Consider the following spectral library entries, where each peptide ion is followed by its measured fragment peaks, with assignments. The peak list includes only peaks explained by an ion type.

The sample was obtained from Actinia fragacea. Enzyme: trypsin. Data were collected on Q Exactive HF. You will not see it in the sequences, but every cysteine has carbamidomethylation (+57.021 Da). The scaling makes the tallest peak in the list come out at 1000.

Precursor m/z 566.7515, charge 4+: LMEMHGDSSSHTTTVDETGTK
102.055,82 [imm(E)]
104.053,140 [imm(M)]
110.071,1000 [imm(H)]
129.102,210 [y1-18]
130.086,121 [y1-17]
147.112,206 [y1]
217.136,577 [a2]
233.095,156 [int. ME-28]
245.131,83 [b2]
248.160,100 [y2]
261.089,263 [int. ME]
269.106,106 [int. MH]
305.181,141 [y3]
398.149,85 [int. EMH]
406.228,307 [y4]
517.258,75 [y5-18]
535.270,204 [y5]
586.280,97 [y11-18(2+)]
587.261,191 [y17(3+)]
650.297,269 [y6]
717.637,133 [y20(3+)]
717.968,257 [y20(3+) M+1]
749.366,134 [y7]
802.850,166 [y16-18(2+)]
811.857,312 [y16(2+)]
850.414,310 [y8]
871.380,91 [y17-18(2+)]
880.388,152 [y17(2+)]
951.459,364 [y9]
1052.506,294 [y10]
Certainty: confident

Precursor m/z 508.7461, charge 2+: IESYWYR
102.055,116 [imm(E)]
136.075,168 [imm(Y)]
158.092,28 [y1-17]
159.091,157 [imm(W)]
175.118,172 [y1]
215.138,534 [a2]
243.133,239 [b2]
321.155,88 [y2-17]
330.165,32 [b3]
338.181,77 [y2]
380.144,28 [int. ESY]
437.181,37 [int. SYW]
524.259,152 [y3]
687.322,108 [y4]
756.345,26 [y5-18]
774.354,1000 [y5]
885.383,133 [y6-18]
903.396,491 [y6]
Certainty: confident

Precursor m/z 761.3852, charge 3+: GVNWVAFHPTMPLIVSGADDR
104.053,146 [imm(M)]
110.071,254 [imm(H)]
120.081,212 [imm(F)]
129.102,536 [a2]
157.097,327 [b2]
159.091,191 [imm(W)]
175.118,278 [y1]
183.149,184 [int. PL-28]
211.143,200 [int. PL]
235.118,80 [int. HP]
271.139,348 [b3]
273.134,155 [int. NW-28]
285.134,80 [int. FH]
290.145,482 [y2]
301.129,149 [int. NW]
324.226,89 [int. PLI]
356.170,201 [int. AFH]
400.196,106 [int. VNW]
429.223,141 [a4]
455.237,131 [int. VAFH]
457.218,110 [b4]
476.208,68 [y4]
521.777,66 [y10(2+)]
533.230,480 [y5]
539.261,70 [b5-17]
620.261,1000 [y6]
719.329,817 [y7]
755.375,99 [precursor-18(3+)]
832.413,431 [y8]
863.929,113 [y16(2+)]
911.451,134 [b8]
913.462,124 [y17(2+)]
913.963,154 [y17(2+) M+1]
945.498,88 [y9]
1042.548,382 [y10]
1063.526,71 [y19(2+)]
1240.586,166 [b11]
1371.692,698 [y13]
1450.728,179 [b13]
Certainty: confident